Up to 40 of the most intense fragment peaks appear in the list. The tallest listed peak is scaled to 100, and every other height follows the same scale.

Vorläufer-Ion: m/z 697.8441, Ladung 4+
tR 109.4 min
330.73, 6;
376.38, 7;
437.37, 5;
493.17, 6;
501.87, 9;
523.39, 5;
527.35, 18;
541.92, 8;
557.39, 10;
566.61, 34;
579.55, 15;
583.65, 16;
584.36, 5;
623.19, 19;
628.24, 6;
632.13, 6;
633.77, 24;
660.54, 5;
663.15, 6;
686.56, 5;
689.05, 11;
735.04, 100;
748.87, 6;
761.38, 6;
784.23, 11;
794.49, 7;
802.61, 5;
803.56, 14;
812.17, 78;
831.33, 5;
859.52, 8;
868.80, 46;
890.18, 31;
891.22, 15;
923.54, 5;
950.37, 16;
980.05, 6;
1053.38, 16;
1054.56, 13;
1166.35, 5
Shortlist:
  (+229.16)-GETDEEYLW(+31.99)C(+57.02)IEQTLHFK(+229.16), probability 0.90
Mods: a TMT 6/10/11-plex tag on the N-terminus, dioxidation on W9, carbamidomethylation on C10 and a TMT 6/10/11-plex tag on K18
Formula: C119[13C]8H188N26[15N]2O40S
Calculated mass: 2787.3467 Da
Precursor mass error: +0.2 ppm
Explained intensity: 63%
Cleavages seen: 11 of 17
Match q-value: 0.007
Measured neutral mass: 2787.347 Da
Stretches of unproven order: G1-D4, W9-C10, Q13-L15
Interpreted peaks: 376.38 [y1 +K(+229.16)]; 523.39 [y2 +F]; 330.73 [y3(2+) +H]; 501.87 [y6(2+) +QTL]; 566.61 [y7(2+) +E]; 623.19 [y8(2+) +I]; 812.17 [y10(2+) +W(+31.99)C(+57.02)]; 868.80 [y11(2+) +L]; 579.55 [y11(3+)]; 950.37 [y12(2+) +Y]; 633.77 [y12(3+)]; 632.13 [b4]; 761.38 [b5 +E]; 890.18 [b6 +E]; 1053.38 [b7 +Y]; 527.35 [b7(2+)]; 1166.35 [b8 +L]; 583.65 [b8(2+)]; 859.52 [y11-H2O(2+)]; 891.22 [b6 13C]; 1054.56 [b7 13C]

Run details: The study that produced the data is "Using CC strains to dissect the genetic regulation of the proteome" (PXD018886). The sample was prepared from Mus musculus. The sample: material: liver; strain: Collaborative Cross inbred strains (mixed); mixed: 10 Collaborative Cross mice of both sexes plus pooled reference channel. The peptides come from proteins digested with trypsin. Acquired on Orbitrap Fusion Lumos with CID. The fragment scans are low resolution (about ±0.5 m/z).